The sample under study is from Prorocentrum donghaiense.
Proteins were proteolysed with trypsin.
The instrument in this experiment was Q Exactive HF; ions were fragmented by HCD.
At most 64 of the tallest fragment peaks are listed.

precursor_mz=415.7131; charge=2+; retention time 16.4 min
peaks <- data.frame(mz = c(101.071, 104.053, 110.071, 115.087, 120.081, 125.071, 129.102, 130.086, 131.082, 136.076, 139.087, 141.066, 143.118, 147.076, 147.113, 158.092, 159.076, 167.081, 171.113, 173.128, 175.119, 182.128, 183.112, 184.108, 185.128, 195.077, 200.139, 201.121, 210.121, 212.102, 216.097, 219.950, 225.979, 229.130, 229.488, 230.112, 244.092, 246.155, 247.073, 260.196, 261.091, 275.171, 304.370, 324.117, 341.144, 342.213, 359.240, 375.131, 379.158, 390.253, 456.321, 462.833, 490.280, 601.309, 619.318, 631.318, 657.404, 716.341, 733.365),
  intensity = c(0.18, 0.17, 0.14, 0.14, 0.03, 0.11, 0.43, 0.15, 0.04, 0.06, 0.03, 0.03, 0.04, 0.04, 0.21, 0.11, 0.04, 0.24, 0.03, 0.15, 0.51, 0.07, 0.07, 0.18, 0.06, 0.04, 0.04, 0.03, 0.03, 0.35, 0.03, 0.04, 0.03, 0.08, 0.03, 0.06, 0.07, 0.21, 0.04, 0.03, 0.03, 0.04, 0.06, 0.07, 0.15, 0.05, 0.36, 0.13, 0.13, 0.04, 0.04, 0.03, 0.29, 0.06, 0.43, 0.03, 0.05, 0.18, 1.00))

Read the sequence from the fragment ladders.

The precursor, m/z 415.7131 with charge state 2+, has neutral mass 829.412 Da.

Here is the y series, read from the C-terminus and starting from water plus a proton (19.018):
y1 175.119: +156.101 = R
y2 246.155: +71.036 = A
y3 359.240: +113.085 = L/I
y4 490.280: +131.040 = M
y5 619.318: +129.038 = E
y6 733.365: +114.047 = N
Last y ion to MH+: 97.05 = P

b ions in order from the N-terminus, measured from a proton (1.007):
b2 212.102: +211.095 = a gap that could be N + P
b3 341.144: +129.042 = E

Matched to PNEMIAR, 829.412 Da calc. Caveat: nothing in these steps tells L from I.

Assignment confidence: 99%
Annotated peaks:
m/z 104.05: Imm-M
m/z 158.09: y1-NH3
m/z 175.12: y1
m/z 184.11: a2
m/z 185.13: int. IA
m/z 195.08: b2-NH3
m/z 212.10: b2
m/z 216.10: int. NE-CO
m/z 229.13: y2-NH3
m/z 244.09: int. NE
m/z 246.16: y2
m/z 261.09: int. EM
m/z 324.12: b3-NH3
m/z 341.14: b3
m/z 342.21: y3-NH3
m/z 359.24: y3
m/z 375.13: int. NEM
m/z 490.28: y4
m/z 601.31: y5-H2O
m/z 619.32: y5
m/z 716.34: y6-NH3
m/z 733.37: y6